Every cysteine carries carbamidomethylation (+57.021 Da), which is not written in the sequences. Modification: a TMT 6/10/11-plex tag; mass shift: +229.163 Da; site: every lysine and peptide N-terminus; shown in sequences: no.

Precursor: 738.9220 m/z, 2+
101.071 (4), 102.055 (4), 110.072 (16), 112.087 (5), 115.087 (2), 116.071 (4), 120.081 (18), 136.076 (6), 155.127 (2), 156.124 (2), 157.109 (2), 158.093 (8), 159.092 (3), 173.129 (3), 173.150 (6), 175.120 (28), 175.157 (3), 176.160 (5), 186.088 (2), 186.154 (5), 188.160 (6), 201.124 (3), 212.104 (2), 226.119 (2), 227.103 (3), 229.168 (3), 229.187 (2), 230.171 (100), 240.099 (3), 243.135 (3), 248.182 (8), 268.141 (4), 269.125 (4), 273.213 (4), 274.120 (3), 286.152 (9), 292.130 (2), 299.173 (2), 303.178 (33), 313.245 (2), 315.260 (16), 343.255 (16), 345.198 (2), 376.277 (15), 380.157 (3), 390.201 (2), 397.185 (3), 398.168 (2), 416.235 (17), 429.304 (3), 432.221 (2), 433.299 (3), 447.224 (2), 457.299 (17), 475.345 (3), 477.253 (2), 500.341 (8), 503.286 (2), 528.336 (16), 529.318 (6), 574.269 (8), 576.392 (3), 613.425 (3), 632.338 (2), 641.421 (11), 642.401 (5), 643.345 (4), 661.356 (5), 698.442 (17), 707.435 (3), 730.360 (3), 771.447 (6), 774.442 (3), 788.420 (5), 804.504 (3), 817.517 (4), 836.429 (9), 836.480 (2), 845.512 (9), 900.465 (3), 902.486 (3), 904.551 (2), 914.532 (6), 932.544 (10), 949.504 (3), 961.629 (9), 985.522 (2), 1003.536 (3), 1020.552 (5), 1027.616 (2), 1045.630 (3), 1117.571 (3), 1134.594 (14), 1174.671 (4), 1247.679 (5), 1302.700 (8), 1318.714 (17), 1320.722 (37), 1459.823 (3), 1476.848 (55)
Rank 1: LNALGFSLEQR
Assignment confidence: 0.99
Modified residues: only the fixed ones | Error: -0.3 ppm | Share of listed intensity explained: 60% | Cleavages seen: 10 of 10 | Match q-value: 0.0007 | Protein: Cytospin-A (SPECC1L, Q69YQ0) | Location: 271-281 | Protein's organism: Homo sapiens | Neutral mass: 1475.829 Da | Order taken from the database: none
Labelled peaks: Q immonium 101.071, E immonium 102.055, R-NH3 immonium 112.087, F immonium 120.081, y1-H2O 157.109, y1-NH3 158.093, y1 175.120, intact tag 230.171, internal GFS-H2O 274.120, y2-NH3 286.152, internal GFS 292.130, internal NAL 299.173, y2 303.178, a1 315.260, b1 343.255, a2 429.304, y3 432.221, b2 457.299, a3 500.341, b3 528.336, a4 613.425, y5 632.338, b4 641.421, b5 698.442, a6 817.517, y7 836.429, b6 845.512, a7 904.551, b7-H2O 914.532, b7 932.544, y9 1020.552, b8-H2O 1027.616, b8 1045.630, y10-NH3 1117.571, y10 1134.594, b9 1174.671, precursor 1476.848

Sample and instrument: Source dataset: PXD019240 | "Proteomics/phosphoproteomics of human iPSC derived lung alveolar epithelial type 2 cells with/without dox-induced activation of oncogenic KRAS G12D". The biological source of the sample is Homo sapiens. The peptides come from proteins digested with trypsin. The mass spectrometer used for acquisition was Q Exactive HF-X. Fragment m/z values are singly charged equivalents where a charge could be assigned, and as recorded otherwise.